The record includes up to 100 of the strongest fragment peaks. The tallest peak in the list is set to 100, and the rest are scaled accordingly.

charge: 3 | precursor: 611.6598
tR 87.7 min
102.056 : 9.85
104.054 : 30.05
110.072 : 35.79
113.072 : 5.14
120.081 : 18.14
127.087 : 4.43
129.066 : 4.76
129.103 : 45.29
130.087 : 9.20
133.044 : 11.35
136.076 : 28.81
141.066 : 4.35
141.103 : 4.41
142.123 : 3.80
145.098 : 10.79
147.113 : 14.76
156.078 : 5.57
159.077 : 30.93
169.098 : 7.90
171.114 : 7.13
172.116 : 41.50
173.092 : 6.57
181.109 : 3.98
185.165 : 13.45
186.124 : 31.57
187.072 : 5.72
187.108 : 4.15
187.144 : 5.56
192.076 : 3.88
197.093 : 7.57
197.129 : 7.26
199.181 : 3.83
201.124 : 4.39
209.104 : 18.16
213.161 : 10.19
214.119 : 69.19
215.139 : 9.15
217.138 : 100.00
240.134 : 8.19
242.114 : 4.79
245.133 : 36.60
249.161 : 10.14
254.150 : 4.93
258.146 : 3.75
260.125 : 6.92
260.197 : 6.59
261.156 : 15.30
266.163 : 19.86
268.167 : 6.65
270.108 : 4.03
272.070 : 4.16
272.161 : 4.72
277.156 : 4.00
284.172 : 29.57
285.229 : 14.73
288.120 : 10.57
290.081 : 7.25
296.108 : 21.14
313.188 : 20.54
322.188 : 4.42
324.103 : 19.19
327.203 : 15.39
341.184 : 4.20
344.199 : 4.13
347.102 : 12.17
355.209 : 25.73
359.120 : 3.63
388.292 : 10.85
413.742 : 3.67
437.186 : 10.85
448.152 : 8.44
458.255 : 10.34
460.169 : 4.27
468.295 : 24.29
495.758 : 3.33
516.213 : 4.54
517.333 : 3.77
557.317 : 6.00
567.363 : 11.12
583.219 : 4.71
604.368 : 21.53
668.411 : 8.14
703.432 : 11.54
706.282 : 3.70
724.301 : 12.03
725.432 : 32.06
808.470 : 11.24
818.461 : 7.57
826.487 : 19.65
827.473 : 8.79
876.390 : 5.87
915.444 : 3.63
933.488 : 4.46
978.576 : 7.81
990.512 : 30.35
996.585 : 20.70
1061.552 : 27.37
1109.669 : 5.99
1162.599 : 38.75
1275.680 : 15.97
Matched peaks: 147.11 (y1 +K) | 284.17 (y2 +H) | 355.21 (y3 +A) | 468.30 (y4 +I) | 567.36 (y5 +V) | 668.41 (y6 +T) | 725.43 (y7 +G) | 826.49 (y8 +T) | 413.74 (y8++) | 996.59 (y10 +GL) | 1109.67 (y11 +L) | 159.08 (b2 +TG) | 288.12 (b3 +E) | 448.15 (b4 +C(+57.02)) | 724.30 (b6 +YI) | 129.10 (y1-H2O) | 130.09 (y1-NH3) | 266.16 (y2-H2O) | 808.47 (y8-H2O) | 978.58 (y10-H2O) | 141.07 (b2-H2O) | 270.11 (b3-H2O) | 706.28 (b6-H2O) | 876.39 (b8-H2O) | 260.13 (a3) | 240.13 (GTV-H2O internal) | 254.15 (GLT-H2O internal) | 258.15 (GTV internal) | 272.16 (GLT internal) | 322.19 (IAH internal) | 347.10 (GEC(+57.02) internal) | 437.19 (C(+57.02)YI internal) | 102.06 (E immonium) | 110.07 (H immonium) | 133.04 (C(cam) immonium) | 136.08 (Y immonium)
Candidate: TGEC(+57.02)YILGLTGTVIAHK
How sure: 0.99
Alternatives: none
Modifications: carbamidomethylation on C4 | Molecular formula: C81H133N21O25S | Calculated monoisotopic mass: 1831.9502 Da | Explained intensity: 37% | Residues whose order the peaks leave open: T1-G2, Y5-I6, G8-L9
Likely interfering peptide: MLVNVLTAGDDVSEKLK, charge 3, m/z 611.34; its peaks: 245.13 (b2) | 260.20 (y2) | 344.20 (b3) | 388.29 (y3) | 517.33 (y4) | 557.32 (b5) | 604.37 (y5) | 703.43 (y6) | 818.46 (y7) | 933.49 (y8) | 990.51 (y9) | 1061.55 (y10) | 1162.60 (y11) | 1275.68 (y12)

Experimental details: Sample conditions: organism: Treponema sp. T19; material: cell pellet. The protease here was trypsin. Which instrument? Q Exactive.